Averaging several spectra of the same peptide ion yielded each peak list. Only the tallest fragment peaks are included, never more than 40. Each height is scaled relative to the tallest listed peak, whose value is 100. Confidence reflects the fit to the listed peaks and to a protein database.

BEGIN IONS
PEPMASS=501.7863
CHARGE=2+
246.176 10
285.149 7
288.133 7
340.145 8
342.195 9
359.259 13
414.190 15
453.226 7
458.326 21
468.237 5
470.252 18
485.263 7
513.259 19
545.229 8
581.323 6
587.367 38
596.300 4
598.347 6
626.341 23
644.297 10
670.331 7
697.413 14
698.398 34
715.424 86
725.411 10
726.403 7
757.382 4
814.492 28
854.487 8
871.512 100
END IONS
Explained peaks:
246.18: y2
359.26: y3
458.33: y4
587.37: y5
715.42: y6
814.49: y7
871.51: y8
288.13: b3
545.23: b5
644.30: b6
757.38: b7
697.41: y6-H2O
698.40: y6-NH3
854.49: y8-NH3
285.15: internal-GVQ
342.20: internal-EVL
414.19: internal-GVQE
470.25: internal-QEVL
Possible peptides:
  MGVQEVLVK (confidence 0.99)
Modifications: none
Formula: C44H79N11O13S
Calculated mass: 1001.5580 Da
Explained intensity: 80%
Backbone bonds with an ion: 7 of 8
Order taken from the database: V8-K9

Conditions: The sample was sourced from Zea mays. These are CID spectra.